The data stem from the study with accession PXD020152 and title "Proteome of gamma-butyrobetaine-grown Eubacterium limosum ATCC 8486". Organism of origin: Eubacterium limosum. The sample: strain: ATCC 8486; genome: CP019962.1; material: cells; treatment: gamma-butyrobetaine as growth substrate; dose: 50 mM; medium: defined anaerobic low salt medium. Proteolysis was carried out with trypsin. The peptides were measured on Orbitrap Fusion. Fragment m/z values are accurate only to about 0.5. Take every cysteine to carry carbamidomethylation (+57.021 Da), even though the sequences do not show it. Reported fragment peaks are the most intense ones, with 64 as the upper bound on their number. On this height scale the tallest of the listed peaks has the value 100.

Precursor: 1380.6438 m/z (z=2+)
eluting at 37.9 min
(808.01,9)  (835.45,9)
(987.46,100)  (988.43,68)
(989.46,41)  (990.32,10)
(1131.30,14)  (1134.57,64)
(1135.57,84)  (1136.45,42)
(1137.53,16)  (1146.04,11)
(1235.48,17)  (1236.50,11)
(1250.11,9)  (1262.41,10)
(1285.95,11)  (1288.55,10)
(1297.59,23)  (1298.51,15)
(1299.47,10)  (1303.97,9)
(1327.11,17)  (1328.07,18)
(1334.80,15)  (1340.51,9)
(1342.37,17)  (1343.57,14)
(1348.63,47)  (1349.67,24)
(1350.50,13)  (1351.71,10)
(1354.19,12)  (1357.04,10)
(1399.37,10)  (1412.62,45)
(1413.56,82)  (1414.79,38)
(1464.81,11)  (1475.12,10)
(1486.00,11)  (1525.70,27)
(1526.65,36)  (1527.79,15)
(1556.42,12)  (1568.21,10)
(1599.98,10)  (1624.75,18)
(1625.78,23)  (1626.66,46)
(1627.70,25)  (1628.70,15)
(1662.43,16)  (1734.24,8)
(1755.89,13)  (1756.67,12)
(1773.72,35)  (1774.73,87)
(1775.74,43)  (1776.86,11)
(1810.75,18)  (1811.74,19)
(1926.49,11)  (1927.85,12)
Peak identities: 835.45 b7 | 987.46 y8 | 988.43 y8 iso1 | 1134.57 y9 | 1235.48 b11 | 1236.50 b11 iso1 | 1297.59 y10 | 1298.51 y10 iso1 | 1348.63 b12 | 1349.67 b12 iso1 | 1412.62 y11 | 1525.70 y12 | 1624.75 y13 | 1626.66 b14 | 1627.70 b14 iso1 | 1773.72 b15 | 1810.75 y15 | 1811.74 y15 iso1
Rank 1: VCVAYELDGEVIDYFPNTEELER
Assignment confidence: 90%
Close rivals: nothing close
Calculated monoisotopic mass: 2759.2636 Da
Mass error: +3.4 ppm
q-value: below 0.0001
Source protein: Adenylosuccinate synthetase (purA, A0AAC9QTB4)
Species: Eubacterium limosum
Residues whose order the peaks leave open: V1-L7, G9-E10, P16-R23